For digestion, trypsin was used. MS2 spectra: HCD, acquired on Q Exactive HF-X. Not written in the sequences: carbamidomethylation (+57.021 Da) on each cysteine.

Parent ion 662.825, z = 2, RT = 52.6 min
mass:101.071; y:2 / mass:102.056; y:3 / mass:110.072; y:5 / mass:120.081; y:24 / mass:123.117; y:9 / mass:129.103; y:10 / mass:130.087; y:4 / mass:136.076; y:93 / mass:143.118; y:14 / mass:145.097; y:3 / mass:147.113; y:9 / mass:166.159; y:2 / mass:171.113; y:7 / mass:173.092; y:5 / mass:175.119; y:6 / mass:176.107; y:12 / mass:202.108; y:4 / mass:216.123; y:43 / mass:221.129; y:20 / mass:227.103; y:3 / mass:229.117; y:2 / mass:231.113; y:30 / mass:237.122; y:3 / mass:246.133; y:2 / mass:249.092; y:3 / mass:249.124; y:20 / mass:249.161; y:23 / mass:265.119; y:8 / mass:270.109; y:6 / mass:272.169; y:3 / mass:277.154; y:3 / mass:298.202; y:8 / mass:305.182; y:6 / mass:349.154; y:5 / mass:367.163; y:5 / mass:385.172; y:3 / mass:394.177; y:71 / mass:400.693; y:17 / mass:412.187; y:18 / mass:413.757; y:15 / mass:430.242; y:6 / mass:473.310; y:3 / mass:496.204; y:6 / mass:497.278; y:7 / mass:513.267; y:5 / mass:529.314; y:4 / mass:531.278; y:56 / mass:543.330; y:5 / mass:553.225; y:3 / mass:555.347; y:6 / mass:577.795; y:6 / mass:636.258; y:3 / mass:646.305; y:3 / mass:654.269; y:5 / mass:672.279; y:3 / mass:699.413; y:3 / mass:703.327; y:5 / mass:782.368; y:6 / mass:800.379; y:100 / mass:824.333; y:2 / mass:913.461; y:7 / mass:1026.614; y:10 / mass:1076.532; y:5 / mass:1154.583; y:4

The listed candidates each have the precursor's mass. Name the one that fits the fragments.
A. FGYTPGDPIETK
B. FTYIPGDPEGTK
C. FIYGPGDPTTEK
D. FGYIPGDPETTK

B = FTYIPGDPEGTK.

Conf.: 99%
Marked peaks: y1 147.113, y3 305.182, y5 531.278, y6 646.305, y7 703.327, y8 800.379, y8(2+) 400.693, y9 913.461, y10 1076.532, b2 249.124, b3 412.187, y1-H2O 129.103, y1-NH3 130.087, y5-H2O 513.267, y8-H2O 782.368, b2-H2O 231.113, b3-H2O 394.177, a2 221.129, int. PE 227.103, int. TY-CO 237.122, int. YI-CO 249.161, int. TY 265.119, int. PGD 270.109, int. YI 277.154, int. PGDP 367.163, int. PEGT 385.172, int. PGDPE 496.204, int. PGDPEG 553.225, Imm-E 102.056, Imm-F 120.081, Imm-Y 136.076